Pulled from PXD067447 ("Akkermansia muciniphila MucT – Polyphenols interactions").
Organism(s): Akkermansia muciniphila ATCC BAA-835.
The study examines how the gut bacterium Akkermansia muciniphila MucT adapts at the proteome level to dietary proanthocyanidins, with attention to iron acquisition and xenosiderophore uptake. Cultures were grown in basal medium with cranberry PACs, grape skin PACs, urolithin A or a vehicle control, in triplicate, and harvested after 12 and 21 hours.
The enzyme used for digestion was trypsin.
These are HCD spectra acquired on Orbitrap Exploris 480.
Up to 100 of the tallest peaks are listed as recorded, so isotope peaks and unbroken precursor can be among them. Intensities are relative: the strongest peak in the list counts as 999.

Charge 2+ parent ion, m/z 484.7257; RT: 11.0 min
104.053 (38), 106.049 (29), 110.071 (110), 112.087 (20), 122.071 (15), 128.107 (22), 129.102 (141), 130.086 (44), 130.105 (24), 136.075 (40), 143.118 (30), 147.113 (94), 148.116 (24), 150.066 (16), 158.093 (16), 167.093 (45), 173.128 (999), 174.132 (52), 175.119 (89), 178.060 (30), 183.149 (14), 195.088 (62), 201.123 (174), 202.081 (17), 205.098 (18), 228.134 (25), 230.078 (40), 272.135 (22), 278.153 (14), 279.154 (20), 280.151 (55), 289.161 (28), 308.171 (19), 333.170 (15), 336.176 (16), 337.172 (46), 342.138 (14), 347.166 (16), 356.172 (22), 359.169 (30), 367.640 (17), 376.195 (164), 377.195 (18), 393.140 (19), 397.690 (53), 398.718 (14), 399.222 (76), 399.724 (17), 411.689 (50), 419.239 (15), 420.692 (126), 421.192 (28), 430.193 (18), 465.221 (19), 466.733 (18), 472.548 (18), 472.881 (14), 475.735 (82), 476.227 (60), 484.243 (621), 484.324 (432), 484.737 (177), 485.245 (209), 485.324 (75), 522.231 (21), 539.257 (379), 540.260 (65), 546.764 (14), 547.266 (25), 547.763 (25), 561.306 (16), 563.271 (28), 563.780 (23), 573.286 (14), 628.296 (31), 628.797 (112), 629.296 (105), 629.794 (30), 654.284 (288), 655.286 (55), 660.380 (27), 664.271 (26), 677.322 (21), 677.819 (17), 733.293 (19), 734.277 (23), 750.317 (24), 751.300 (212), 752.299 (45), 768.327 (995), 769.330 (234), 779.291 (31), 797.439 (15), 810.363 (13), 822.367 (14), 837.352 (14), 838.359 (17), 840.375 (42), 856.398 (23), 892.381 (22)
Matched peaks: 112.087 = imm R-NH3, 136.075 = imm Y, 158.093 = y1-NH3, 173.128 = a2, 174.132 = a2 13C, 175.119 = y1, 201.123 = b2, 202.081 = int(SN), 228.134 = int(LN), 230.078 = int(ND), 272.135 = y2-NH3, 289.161 = y2, 359.169 = y3-NH3, 376.195 = y3, 377.195 = y3 13C, 393.140 = int(NDY), 430.193 = b4, 522.231 = y4-NH3, 539.257 = y4, 540.260 = y4 13C, 654.284 = y5, 655.286 = y5 13C, 750.317 = y6-H2O, 751.300 = y6-NH3, 752.299 = y6-NH3 13C, 768.327 = y6, 769.330 = y6 13C
First choice: SLNDYSNR, 0.99
Monoisotopic mass: 967.4359 Da
Precursor error: +1.0 ppm
Cleavages seen: 6 of 7
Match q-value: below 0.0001
Source protein: Alpha-N-acetylglucosaminidase (Amuc_1220, B2URG0)
Measured neutral mass: 967.437 Da
Order not shown by the fragments: S1-L2